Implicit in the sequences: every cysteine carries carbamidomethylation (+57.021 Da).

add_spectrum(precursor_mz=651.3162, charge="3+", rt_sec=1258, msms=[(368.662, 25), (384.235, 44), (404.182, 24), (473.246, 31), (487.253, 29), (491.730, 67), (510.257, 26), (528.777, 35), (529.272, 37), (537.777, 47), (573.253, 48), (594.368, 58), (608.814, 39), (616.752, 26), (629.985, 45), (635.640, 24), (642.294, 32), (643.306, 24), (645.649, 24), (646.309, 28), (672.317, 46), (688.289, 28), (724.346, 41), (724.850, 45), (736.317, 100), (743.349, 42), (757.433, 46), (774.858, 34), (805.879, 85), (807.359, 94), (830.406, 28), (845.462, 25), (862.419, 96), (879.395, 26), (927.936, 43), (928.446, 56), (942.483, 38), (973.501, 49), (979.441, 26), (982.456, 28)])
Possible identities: {"LRNPIYSETAAYGHM[Oxidation]GR": "99%"}
Elemental formula: C84H130N26O26S
Error: -5.3 ppm
Intensity explained: 48%
Backbone bonds with an ion: 8 of 16
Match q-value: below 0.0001
Protein match: S-adenosylmethionine synthase (metK, A0AAC9GIJ6)
Protein positions: 359-375
Annotation: 573.253 [y5], 736.317 [y6], 368.662 [y6(2+)], 807.359 [y7], 404.182 [y7(2+)], 979.441 [y9], 384.235 [b3], 594.368 [b5], 757.433 [b6], 973.501 [b8], 487.253 [b8(2+)], 537.777 [b9(2+)], 608.814 [b11(2+)], 672.317 [y6-64], 528.777 [b9-18(2+)], 529.272 [b9-17(2+)], 629.985 [precursor-64(3+)], 645.649 [precursor-17(3+)]

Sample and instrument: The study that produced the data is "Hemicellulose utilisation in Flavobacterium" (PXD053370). Origin (species): Flavobacterium sp. F52. Digest: trypsin. Instrument = Orbitrap Fusion.